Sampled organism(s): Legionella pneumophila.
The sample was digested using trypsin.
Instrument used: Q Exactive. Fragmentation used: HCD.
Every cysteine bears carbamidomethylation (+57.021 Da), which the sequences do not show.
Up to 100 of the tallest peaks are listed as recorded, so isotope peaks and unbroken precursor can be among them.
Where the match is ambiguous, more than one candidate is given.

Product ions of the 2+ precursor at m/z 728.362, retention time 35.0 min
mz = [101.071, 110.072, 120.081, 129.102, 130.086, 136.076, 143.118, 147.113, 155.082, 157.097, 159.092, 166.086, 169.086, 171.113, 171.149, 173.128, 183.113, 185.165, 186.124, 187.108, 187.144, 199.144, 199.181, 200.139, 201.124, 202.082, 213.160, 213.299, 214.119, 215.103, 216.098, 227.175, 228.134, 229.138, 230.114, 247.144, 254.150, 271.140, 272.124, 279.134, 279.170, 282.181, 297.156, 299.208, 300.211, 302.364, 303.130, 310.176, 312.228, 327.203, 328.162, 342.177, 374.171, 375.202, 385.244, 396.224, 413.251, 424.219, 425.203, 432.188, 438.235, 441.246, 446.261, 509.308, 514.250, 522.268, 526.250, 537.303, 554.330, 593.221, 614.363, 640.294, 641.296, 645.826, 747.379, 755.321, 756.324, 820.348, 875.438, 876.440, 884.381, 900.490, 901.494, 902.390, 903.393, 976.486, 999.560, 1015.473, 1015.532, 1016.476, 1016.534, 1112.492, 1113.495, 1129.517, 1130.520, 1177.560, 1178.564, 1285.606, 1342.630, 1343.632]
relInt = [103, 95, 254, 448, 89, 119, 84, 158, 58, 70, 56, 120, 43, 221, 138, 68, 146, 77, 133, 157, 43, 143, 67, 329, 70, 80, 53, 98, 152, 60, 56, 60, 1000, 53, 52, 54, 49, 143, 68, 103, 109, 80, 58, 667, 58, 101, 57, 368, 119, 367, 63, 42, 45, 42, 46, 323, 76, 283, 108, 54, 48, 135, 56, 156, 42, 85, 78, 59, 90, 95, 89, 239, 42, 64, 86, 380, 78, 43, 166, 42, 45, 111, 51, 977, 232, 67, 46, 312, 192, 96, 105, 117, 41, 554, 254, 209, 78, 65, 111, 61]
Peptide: LGGVNLFDNTDYK
Probability correct: 99%
Competing matches: none
Chemical formula: C65H98N16O22; Calculated mass: 1454.7042 Da; Explained intensity: 65%; Cleavages seen: 12 of 12; Neutral mass: 1454.709 Da; Termini: one end was not made by the enzyme
Fragment ions: 147.113: y1 | 310.176: y2 | 425.203: y3 | 526.250: y4 | 640.294: y5 | 755.321: y6 | 902.390: y7 | 1015.473: y8 | 1129.517: y9 | 1285.606: y11 | 1342.630: y12 | 171.113: b2 | 228.134: b3 | 327.203: b4 | 441.246: b5 | 554.330: b6 | 129.102: y1-18 | 130.086: y1-17 | 884.381: y7-18 | 1112.492: y9-17 | 424.219: b5-17 | 537.303: b6-17 | 143.118: a2 | 200.139: a3 | 299.208: a4 | 413.251: a5 | 157.097: internal-GV | 186.124: internal-VN-28 | 214.119: internal-VN | 216.098: internal-NT | 271.140: internal-GVN | 328.162: internal-GGVN | 375.202: internal-NLF | 120.081: Imm-F | 136.076: Imm-Y | 229.138: b3 isotope | 300.211: a4 isotope | 641.296: y5 isotope | 756.324: y6 isotope | 903.393: y7 isotope | 1016.476: y8 isotope | 1113.495: y9-17 isotope | 1130.520: y9 isotope | 1343.632: y12 isotope